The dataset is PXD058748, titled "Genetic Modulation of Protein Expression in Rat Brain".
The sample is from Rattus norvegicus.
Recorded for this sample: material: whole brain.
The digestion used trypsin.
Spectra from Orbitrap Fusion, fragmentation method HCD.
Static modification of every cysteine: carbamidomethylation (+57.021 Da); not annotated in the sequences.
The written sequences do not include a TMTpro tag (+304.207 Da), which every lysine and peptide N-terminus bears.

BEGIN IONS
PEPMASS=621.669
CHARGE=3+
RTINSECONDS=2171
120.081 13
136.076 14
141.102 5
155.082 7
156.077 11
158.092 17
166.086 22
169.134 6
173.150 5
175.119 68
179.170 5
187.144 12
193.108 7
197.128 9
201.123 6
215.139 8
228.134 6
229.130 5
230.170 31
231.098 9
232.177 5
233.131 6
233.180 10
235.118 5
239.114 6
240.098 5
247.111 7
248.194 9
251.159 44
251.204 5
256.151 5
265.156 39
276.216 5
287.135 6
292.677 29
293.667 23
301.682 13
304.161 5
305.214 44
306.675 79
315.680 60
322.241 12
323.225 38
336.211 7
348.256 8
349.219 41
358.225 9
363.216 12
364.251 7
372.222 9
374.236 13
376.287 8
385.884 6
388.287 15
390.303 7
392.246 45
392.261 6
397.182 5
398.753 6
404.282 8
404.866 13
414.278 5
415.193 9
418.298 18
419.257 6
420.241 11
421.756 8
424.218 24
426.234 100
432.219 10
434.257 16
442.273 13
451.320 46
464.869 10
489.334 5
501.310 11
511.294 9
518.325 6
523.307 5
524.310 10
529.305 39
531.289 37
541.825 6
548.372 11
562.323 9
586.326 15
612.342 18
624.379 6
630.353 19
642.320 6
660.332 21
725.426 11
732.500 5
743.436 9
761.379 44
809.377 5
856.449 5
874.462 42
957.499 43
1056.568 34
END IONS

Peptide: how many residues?
Length: 13 residues.

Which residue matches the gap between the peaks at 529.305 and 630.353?
Taking the difference yields 101.048, in agreement with threonine (T), residue mass 101.048.

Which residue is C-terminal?
Residue: arginine (R).

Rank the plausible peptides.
{"SHTIVM(+15.99)LTEVQER": 0.99}

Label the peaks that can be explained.
175.12 = y_1 +R; 304.16 = y_2 +E; 432.22 = y_3 +Q; 531.29 = y_4 +V; 660.33 = y_5 +E; 761.38 = y_6 +T; 874.46 = y_7 +L; 392.25 = b_1 +S; 529.31 = b_2 +H; 265.16 = b_2++; 630.35 = b_3 +T; 315.68 = b_3++; 743.44 = b_4 +I; 372.22 = b_4++; 421.76 = b_5++ +V; 158.09 = y_1-NH3; 287.14 = y_2-NH3; 415.19 = y_3-NH3; 642.32 = y_5-H2O; 856.45 = y_7-H2O; 957.50 = y_8-CH4SO; 1056.57 = y_9-CH4SO; 511.29 = b_2-H2O; 256.15 = b_2-H2O++; 612.34 = b_3-H2O; 306.68 = b_3-H2O++; 725.43 = b_4-H2O; 363.22 = b_4-H2O++; 364.25 = a_1; 501.31 = a_2; 305.21 = intact tag